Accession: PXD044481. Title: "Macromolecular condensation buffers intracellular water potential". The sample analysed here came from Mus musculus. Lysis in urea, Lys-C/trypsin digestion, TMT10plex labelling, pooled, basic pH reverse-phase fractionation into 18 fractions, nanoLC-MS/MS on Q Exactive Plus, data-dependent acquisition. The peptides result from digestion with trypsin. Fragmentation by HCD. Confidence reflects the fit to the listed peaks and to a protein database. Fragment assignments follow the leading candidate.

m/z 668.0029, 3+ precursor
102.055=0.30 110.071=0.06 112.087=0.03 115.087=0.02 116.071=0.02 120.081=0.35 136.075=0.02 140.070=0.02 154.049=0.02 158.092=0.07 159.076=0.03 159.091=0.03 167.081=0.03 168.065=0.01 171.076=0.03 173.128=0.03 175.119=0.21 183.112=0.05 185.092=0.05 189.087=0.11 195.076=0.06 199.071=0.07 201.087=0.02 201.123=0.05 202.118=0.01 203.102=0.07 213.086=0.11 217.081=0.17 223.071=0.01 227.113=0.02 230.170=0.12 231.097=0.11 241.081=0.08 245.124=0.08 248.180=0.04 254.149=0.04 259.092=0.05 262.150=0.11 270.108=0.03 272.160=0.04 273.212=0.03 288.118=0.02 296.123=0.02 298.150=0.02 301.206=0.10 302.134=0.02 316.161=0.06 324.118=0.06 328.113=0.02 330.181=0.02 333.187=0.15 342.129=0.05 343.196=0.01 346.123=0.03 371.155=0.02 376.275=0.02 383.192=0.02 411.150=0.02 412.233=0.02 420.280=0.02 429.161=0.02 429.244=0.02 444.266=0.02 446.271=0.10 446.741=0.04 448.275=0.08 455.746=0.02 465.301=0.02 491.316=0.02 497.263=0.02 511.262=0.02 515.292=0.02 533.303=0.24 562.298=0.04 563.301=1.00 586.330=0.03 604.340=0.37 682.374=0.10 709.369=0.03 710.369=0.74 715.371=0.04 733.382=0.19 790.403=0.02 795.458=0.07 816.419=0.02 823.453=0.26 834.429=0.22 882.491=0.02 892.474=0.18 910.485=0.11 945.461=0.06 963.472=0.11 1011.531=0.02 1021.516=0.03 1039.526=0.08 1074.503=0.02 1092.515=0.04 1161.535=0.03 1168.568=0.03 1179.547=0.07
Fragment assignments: 175.119 y1 +R | 262.150 y2 +S | 333.187 y3 +A | 446.271 y4 +L | 533.303 y5 +S | 604.340 y6 +A | 733.382 y7 +E | 834.429 y8 +T | 963.472 y9 +E | 1092.515 y10 +E | 1179.547 y11 +S | 301.206 b1 +[TMT6plex]-A | 448.275 b2 +F | 563.301 b3 +D | 710.369 b4 +F | 823.453 b5 +L | 910.485 b6 +S | 1039.526 b7 +E | 1168.568 b8 +E | 158.092 y1-NH3 | 245.124 y2-NH3 | 316.161 y3-NH3 | 429.244 y4-NH3 | 515.292 y5-H2O | 586.330 y6-H2O | 715.371 y7-H2O | 816.419 y8-H2O | 945.461 y9-H2O | 1074.503 y10-H2O | 1161.535 y11-H2O | 892.474 b6-H2O | 1021.516 b7-H2O | 273.212 a1 | 420.280 a2 | 682.374 a4 | 795.458 a5 | 882.491 a6 | 1011.531 a7 | 159.076 internal AS | 173.128 internal LS-CO | 183.112 internal LS-H2O | 189.087 internal SE-CO | 199.071 internal SE-H2O | 201.087 internal EA | 201.123 internal LS | 203.102 internal ET-CO | 213.086 internal ET-H2O | 217.081 internal SE | 231.097 internal ET | 241.081 internal EE-H2O | 254.149 internal ASL-H2O | 259.092 internal EE | 270.108 internal EAS-H2O | 272.160 internal ASL | 288.118 internal EAS | 302.134 internal TEA | 328.113 internal SEE-H2O | 343.196 internal ASLA | 346.123 internal SEE | 102.055 imm E | 112.087 imm R-NH3 | 120.081 imm F | 230.170 intact tag
Interpretation: [TMT6plex]-AFDFLSEETEASLASR (confident, 99%)
Mods: a TMT 6/10/11-plex tag on the N-terminus; Elemental formula: C85[13C]4H137N20[15N]O31; Calculated monoisotopic mass: 2000.9894 Da; Mass error: -1.3 ppm; Share of listed intensity explained: 88%; Bond coverage: 15 of 15; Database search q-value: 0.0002; Protein's organism: Mus musculus; Precursor neutral mass: 2000.987 Da; Residues whose order the peaks leave open: none